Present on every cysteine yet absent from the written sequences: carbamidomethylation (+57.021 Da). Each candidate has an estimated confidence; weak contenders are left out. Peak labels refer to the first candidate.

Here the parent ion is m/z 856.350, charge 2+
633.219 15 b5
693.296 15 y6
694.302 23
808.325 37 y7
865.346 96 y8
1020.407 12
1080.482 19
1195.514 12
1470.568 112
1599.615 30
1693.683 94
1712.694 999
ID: IECDDK[hydroxyisobutyryl]GDGSCDVR 0.40; or anything else 0.60

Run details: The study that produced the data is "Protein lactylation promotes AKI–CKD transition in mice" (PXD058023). Organism of origin: Mus musculus. Conditions of this sample: material: kidney. Enzymatic digestion was performed using trypsin. Tandem mass spectra were obtained on timsTOF Pro. Charge deconvolution was applied to those fragments whose charge was readable.